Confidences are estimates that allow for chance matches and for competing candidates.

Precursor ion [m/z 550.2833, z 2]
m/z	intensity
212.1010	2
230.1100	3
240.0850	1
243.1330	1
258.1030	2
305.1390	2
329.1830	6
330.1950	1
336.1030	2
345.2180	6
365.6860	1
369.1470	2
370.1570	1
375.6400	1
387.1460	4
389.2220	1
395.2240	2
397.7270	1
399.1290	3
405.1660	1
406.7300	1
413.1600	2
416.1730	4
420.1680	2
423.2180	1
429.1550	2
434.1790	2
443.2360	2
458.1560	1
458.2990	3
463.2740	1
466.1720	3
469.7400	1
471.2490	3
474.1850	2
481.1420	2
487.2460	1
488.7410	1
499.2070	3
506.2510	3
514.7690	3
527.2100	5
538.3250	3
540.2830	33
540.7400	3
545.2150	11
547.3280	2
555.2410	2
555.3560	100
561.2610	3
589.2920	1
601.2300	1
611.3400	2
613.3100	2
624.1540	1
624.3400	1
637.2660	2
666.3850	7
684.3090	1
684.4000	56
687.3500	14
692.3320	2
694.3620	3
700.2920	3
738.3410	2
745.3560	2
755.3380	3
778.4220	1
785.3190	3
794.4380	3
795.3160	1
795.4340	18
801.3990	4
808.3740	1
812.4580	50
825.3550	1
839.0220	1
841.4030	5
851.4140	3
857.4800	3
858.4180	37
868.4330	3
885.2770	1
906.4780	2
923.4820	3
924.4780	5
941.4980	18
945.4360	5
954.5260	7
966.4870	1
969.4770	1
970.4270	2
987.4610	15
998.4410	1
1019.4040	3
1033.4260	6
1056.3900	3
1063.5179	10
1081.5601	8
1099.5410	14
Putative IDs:
#1 ASEQEPLLGR, near certain
Chemical formula: C46H78N14O17 | Share of listed intensity explained: 53% | Bond coverage: 8 of 9 | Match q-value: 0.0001 | Species: Periconia digitata | Precursor neutral mass: 1098.552 Da
What each peak is:
y3	345.22
int. EQE	387.15
y7-H2O 2+	397.73
y7 2+	406.73
b4	416.17
y4	458.30
y8 2+	471.25
y9-NH3 2+	506.25
y9 2+	514.77
b5-H2O	527.21
y5-NH3	538.33
b5	545.22
y5	555.36
y6-H2O	666.39
y6	684.40
b7	755.34
y7-H2O	794.44
y7-NH3	795.43
y7	812.46
b8-NH3	851.41
b8	868.43
y8-H2O	923.48
y8-NH3	924.48
y8	941.50
Probably mixed in: IEGNFPNPGR (2+), giving b2 243.13, y5 540.28, b5 561.26, y6 687.35, y8 858.42, y9 987.46

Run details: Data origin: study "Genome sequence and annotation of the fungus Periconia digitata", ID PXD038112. The specimen is from Periconia digitata. The sample: strain: Y3 (CNCM I-4278); material: mycelium. The digesting enzyme was trypsin. The measurements were made on timsTOF Pro.